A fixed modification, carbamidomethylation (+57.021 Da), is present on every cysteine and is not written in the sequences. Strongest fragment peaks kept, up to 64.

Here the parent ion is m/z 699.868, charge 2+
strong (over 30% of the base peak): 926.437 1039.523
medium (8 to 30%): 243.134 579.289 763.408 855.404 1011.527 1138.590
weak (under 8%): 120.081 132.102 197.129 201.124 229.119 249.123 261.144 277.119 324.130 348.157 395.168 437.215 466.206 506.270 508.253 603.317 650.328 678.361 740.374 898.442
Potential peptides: {"FEALAAHDALVEL": "confident, 99%"}
Explained intensity: 86%
Taxon: Homo sapiens
Precursor neutral mass: 1397.721 Da
Order not fixed by the main ion series: F1-E2, L4-A6
Explained peaks: 1039.52 b10, 926.44 b9, 1138.59 b11, 855.40 b8, 1011.53 a10, 243.13 y2-H2O, 740.37 b7, 277.12 b2, 348.16 b3, 898.44 a9, 249.12 a2, 437.22 int HDAL, 395.17 int AAHD, 229.12 int VE, 603.32 b6, 324.13 int AHD, 120.08 imm. F, 201.12 int VE-CO, 132.10 y1, 261.14 y2

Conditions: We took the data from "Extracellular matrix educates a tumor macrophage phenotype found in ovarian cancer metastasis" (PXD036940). The sample under study is from Homo sapiens. Sample conditions: clinical group: ovarian cancer metastasis; extract: ECM enrichment, urea solubilization, trypsin digest. Digestion was done with trypsin. Spectra from Q Exactive.